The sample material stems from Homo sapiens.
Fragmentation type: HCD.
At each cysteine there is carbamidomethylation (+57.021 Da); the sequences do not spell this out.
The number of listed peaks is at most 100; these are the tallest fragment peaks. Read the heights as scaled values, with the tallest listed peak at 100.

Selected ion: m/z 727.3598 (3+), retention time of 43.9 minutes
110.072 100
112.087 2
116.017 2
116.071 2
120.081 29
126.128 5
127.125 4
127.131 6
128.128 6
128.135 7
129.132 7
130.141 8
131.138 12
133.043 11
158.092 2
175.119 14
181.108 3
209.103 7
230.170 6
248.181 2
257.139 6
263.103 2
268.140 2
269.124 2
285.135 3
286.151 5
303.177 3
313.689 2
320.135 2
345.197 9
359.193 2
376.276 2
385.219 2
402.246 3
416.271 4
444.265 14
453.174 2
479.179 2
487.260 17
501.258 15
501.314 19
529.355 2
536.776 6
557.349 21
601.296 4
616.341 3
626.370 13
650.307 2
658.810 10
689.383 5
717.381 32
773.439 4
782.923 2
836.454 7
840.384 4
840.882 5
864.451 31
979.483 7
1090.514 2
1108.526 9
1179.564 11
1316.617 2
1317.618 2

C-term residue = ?
Arginine (R).

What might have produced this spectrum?
TKDVICFHAEDFTDVVQR
Posterior probability: 0.90

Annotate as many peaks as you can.
110.072 → immonium H
112.087 → immonium R-NH3
120.081 → immonium F
133.043 → immonium C(cam)
158.092 → y1-NH3
175.119 → y1
181.108 → int(HA-CO)
209.103 → int(HA)
257.139 → int(FH-CO)
263.103 → int(DF)
285.135 → int(FH)
286.151 → y2-NH3
303.177 → y2
359.193 → y6 2+
385.219 → y3-NH3
402.246 → y3
453.174 → int(HAED)
479.179 → int(DFTD)
501.314 → y4
536.776 → b9 2+
601.296 → b10 2+
616.341 → y5
650.307 → y11-NH3 2+
658.810 → b11 2+
717.381 → y6
840.384 → b14 2+
840.882 → b14 2+ iso1
864.451 → y7
979.483 → y8
1090.514 → y9-H2O
1108.526 → y9
1179.564 → y10
1316.617 → b11
1317.618 → b11 iso1